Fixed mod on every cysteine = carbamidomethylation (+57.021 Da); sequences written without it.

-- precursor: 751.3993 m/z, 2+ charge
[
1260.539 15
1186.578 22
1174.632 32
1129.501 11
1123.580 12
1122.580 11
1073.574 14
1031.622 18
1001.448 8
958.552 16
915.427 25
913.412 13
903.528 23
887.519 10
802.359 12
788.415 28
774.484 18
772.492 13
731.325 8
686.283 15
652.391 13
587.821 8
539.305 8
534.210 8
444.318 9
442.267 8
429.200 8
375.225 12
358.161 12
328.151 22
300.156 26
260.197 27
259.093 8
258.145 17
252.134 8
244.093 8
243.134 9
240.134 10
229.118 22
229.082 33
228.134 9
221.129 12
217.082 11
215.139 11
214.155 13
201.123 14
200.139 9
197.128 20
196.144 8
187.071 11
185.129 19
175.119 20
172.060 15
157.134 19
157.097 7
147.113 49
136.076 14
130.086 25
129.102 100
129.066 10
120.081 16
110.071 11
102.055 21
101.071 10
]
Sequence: (+42.01)-EGVTDADAKEAILK, probable, 90%
Chemical formula: C64H108N16O25
Calculated monoisotopic mass: 1500.7672 Da
Error: +11.2 ppm
Explained intensity: 45%
Bond coverage: 11 of 13
Order not shown by the fragments: A8-E10
Fragment matches: 129.102 y1-H2O, 147.113 y1, 229.082 b2, 1174.632 y11, 260.197 y2, 300.156 a3, 130.086 y1-NH3, 328.151 b3, 102.055 imm. E, 258.145 internal GVT, 958.552 y9, 172.060 b1, 1073.574 y10, 772.492 y7, 1129.501 b11, 887.519 y8, 240.134 internal GVT-H2O, 444.318 y4, 442.267 internal KEAI, 587.821 y11++, 429.200 b4

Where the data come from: Species of origin: Borreliella burgdorferi.